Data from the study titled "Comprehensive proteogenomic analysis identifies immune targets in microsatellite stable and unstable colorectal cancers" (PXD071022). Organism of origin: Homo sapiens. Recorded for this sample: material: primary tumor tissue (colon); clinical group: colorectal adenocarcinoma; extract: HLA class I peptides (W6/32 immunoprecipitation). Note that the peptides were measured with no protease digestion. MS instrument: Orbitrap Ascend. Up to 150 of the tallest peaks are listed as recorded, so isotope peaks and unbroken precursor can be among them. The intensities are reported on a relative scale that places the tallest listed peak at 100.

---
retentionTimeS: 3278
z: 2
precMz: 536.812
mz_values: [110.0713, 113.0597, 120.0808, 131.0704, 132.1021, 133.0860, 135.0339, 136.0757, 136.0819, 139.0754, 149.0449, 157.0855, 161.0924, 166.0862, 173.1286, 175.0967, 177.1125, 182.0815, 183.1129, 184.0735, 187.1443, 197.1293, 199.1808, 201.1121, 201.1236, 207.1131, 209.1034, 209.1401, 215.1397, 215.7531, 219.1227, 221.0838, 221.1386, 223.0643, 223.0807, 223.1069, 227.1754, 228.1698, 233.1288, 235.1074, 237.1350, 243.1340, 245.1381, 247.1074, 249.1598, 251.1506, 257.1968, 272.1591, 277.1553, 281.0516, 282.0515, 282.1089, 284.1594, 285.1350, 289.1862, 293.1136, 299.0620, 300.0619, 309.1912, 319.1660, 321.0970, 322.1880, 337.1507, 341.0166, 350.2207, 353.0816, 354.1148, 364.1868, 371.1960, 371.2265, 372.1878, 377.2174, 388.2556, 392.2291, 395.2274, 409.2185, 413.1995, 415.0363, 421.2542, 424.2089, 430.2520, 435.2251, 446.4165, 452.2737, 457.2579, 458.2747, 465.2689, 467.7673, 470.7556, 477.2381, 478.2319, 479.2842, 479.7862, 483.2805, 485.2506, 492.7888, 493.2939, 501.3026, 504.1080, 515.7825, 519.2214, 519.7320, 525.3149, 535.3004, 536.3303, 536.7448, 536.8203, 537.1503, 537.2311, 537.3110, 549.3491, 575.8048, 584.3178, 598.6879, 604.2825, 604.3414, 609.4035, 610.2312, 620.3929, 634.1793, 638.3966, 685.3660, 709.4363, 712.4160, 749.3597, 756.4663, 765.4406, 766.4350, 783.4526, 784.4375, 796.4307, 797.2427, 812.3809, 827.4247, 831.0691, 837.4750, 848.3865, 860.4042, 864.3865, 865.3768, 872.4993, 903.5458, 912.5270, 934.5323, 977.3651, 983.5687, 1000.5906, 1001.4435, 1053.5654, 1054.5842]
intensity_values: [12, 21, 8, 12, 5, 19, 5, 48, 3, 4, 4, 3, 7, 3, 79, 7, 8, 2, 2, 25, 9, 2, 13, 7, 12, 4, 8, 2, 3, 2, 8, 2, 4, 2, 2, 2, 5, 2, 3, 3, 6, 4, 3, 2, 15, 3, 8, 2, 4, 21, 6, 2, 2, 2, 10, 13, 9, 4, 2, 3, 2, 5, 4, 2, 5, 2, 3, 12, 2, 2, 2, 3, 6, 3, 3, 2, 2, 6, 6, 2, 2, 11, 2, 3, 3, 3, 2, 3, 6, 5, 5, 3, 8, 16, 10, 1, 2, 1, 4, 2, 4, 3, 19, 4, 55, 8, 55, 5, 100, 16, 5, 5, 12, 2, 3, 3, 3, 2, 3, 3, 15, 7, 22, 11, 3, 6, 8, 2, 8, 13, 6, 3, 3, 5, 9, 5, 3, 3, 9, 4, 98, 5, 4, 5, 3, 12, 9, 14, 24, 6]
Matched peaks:
ion	m/z
y2 +AA	161.09
y3 +K	289.19
y4 +V	388.26
y5 +H	525.31
y6 +L	638.40
y7 +A	709.44
y8 +Y	872.50
y9^2 +L	493.29
b2 +SL	201.12
b3 +Y	364.19
b4 +A	435.23
b6 +LH	685.37
b7 +V	784.44
b8 +K	912.53
b9 +A	983.57
y3-NH3	272.16
y4-NH3	371.23
b2-H2O	183.11
b9-H2O^2	483.28
a2	173.13
int. YA-CO	207.11
int. HV-CO	209.14
int. VK	228.17
int. YA	235.11
int. HV	237.14
int. LY-CO	249.16
int. LH	251.15
int. LY	277.16
int. ALH	322.19
int. LHV	350.22
int. ALHV	421.25
int. YALH	485.25
H immonium	110.07
Y immonium	136.08
Sequences that fit: {"SLYALHVKAA": "99%"}
Mods: none
Share of listed intensity explained: 37%
Bond coverage: 9 of 9
Observed mass: 1071.609 Da
Stretches of unproven order: none